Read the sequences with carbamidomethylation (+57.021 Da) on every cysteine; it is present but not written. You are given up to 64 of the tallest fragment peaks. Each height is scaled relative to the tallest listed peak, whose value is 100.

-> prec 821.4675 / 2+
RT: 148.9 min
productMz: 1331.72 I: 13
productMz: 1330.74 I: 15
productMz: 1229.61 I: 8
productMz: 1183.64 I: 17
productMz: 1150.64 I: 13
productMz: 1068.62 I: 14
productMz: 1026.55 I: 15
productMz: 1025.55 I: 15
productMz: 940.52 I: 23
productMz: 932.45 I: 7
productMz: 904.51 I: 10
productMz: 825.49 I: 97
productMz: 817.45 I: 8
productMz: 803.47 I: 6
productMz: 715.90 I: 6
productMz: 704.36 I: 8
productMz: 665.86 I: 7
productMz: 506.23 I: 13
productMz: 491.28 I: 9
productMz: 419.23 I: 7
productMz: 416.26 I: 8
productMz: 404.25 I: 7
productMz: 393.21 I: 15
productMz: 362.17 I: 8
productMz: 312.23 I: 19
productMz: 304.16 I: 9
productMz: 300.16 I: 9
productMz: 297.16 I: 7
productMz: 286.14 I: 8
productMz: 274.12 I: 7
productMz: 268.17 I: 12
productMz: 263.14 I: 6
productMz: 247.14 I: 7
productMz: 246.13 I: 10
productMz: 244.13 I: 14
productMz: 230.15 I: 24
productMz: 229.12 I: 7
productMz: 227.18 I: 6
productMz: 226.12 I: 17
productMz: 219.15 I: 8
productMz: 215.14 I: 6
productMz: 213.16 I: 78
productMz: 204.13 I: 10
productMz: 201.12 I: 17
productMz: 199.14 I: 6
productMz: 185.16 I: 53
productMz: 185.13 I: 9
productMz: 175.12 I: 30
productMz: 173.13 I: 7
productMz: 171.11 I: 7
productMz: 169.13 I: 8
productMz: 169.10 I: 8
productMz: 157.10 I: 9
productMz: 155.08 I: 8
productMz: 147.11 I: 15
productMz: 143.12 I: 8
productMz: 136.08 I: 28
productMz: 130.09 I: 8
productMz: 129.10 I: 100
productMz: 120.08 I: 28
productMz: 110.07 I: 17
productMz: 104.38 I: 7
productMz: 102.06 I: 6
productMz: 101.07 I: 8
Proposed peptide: TKYVFVTGGVVSSLGK [95%]
Calculated monoisotopic mass: 1640.9138 Da | Precursor error: +4.1 ppm | Intensity explained: 27% | Bond coverage: 9 of 15 | Source protein: CTP synthase (pyrG, Q7WD72) | Residues whose order the peaks leave open: T1-K2, F5-V6, G8-V11, S13-L14
Interpreted peaks:
productMz: 1331.72 I: 13 ion: ?
productMz: 1330.74 I: 15 ion: ?
productMz: 1229.61 I: 8 ion: ?
productMz: 1183.64 I: 17 ion: ?
productMz: 1150.64 I: 13 ion: y12
productMz: 1068.62 I: 14 ion: ?
productMz: 1026.55 I: 15 ion: ?
productMz: 1025.55 I: 15 ion: ?
productMz: 940.52 I: 23 ion: ?
productMz: 932.45 I: 7 ion: ?
productMz: 904.51 I: 10 ion: y10
productMz: 825.49 I: 97 ion: ?
productMz: 817.45 I: 8 ion: ?
productMz: 803.47 I: 6 ion: y9
productMz: 715.90 I: 6 ion: ?
productMz: 704.36 I: 8 ion: ?
productMz: 665.86 I: 7 ion: ?
productMz: 506.23 I: 13 ion: ?
productMz: 491.28 I: 9 ion: y5
productMz: 419.23 I: 7 ion: ?
productMz: 416.26 I: 8 ion: ?
productMz: 404.25 I: 7 ion: y4
productMz: 393.21 I: 15 ion: b3
productMz: 362.17 I: 8 ion: ?
productMz: 312.23 I: 19 ion: ?
productMz: 304.16 I: 9 ion: ?
productMz: 300.16 I: 9 ion: ?
productMz: 297.16 I: 7 ion: ?
productMz: 286.14 I: 8 ion: ?
productMz: 274.12 I: 7 ion: ?
productMz: 268.17 I: 12 ion: ?
productMz: 263.14 I: 6 ion: ?
productMz: 247.14 I: 7 ion: ?
productMz: 246.13 I: 10 ion: ?
productMz: 244.13 I: 14 ion: ?
productMz: 230.15 I: 24 ion: b2
productMz: 229.12 I: 7 ion: ?
productMz: 227.18 I: 6 ion: ?
productMz: 226.12 I: 17 ion: ?
productMz: 219.15 I: 8 ion: ?
productMz: 215.14 I: 6 ion: ?
productMz: 213.16 I: 78 ion: ?
productMz: 204.13 I: 10 ion: y2
productMz: 201.12 I: 17 ion: ?
productMz: 199.14 I: 6 ion: ?
productMz: 185.16 I: 53 ion: ?
productMz: 185.13 I: 9 ion: ?
productMz: 175.12 I: 30 ion: ?
productMz: 173.13 I: 7 ion: ?
productMz: 171.11 I: 7 ion: ?
productMz: 169.13 I: 8 ion: ?
productMz: 169.10 I: 8 ion: ?
productMz: 157.10 I: 9 ion: ?
productMz: 155.08 I: 8 ion: ?
productMz: 147.11 I: 15 ion: y1
productMz: 143.12 I: 8 ion: ?
productMz: 136.08 I: 28 ion: Imm-Y
productMz: 130.09 I: 8 ion: y1-NH3
productMz: 129.10 I: 100 ion: y1-H2O
productMz: 120.08 I: 28 ion: Imm-F
productMz: 110.07 I: 17 ion: ?
productMz: 104.38 I: 7 ion: ?
productMz: 102.06 I: 6 ion: ?
productMz: 101.07 I: 8 ion: ?
Probably co-isolated: LVVFDKDPQAIAVAR (2+, m/z 821.47): y1 175.12, b2 213.16, b3 312.23, y4 416.26, b7 817.45, y8 825.49, y9 940.52, y10 1068.62, y11 1183.64

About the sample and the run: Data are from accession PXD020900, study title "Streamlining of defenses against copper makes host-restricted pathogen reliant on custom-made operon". Sample from Bordetella bronchiseptica. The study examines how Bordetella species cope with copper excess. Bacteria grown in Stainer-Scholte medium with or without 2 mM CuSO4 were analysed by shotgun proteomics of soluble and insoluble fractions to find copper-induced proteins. Sample details: material: cells; medium: Stainer-Scholte medium. Peptides were produced with trypsin as the protease. Data were collected on Q Exactive.